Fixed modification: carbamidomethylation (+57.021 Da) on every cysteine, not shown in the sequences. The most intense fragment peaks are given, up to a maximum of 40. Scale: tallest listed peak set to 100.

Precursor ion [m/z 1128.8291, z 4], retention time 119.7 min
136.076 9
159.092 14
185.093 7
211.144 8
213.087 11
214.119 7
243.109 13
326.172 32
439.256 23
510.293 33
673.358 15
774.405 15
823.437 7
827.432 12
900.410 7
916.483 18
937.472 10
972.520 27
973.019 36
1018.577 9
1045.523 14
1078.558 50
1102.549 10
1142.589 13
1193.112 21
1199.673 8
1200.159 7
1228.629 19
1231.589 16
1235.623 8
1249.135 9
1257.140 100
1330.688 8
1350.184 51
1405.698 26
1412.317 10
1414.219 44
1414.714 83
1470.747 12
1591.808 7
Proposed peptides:
#1 DPILAYTAAEGEVNQIQWGATQPDWIAICYNRHTEILRV [80%]
#2 PDILAYTAAEGEVNQIQWGATQPDWIAICYNRHTEILRV [10%]
The order of two neighbouring residues is in doubt.
Ion assignments (first sequence): 136.076 -> Imm-Y | 159.092 -> Imm-W | 185.093 -> a2 | 211.144 -> PI internal | 213.087 -> b2 | 214.119 -> VN internal | 243.109 -> NQ internal | 326.172 -> b3 | 439.256 -> b4 | 510.293 -> b5 | 673.358 -> b6 | 774.405 -> b7 | 827.432 -> b8-H2O | 916.483 -> b9 | 972.520 -> y15^2+ | 973.019 -> y15^2+ isotope | 1045.523 -> b10 | 1078.558 -> y17^2+ | 1102.549 -> b11 | 1142.589 -> y18^2+ | 1193.112 -> y19^2+ | 1228.629 -> y20^2+ | 1231.589 -> b12 | 1257.140 -> y21^2+ | 1350.184 -> y22^2+ | 1405.698 -> y23-NH3^2+ | 1414.219 -> y23^2+ | 1414.714 -> y23^2+ isotope | 1470.747 -> y24^2+ | 1591.808 -> y26^2+

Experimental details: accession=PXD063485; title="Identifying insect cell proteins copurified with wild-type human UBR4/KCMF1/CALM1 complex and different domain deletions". Biological source: Trichoplusia ni. Sample conditions: strain: High Five cells; material: purified recombinant human UBR4/KCMF1/CALM1 complex with copurified insect proteins; extract: HisTrap affinity and size-exclusion purification. Proteolytic enzyme: Asp-N. Spectra were recorded on Orbitrap Exploris 480 using HCD fragmentation.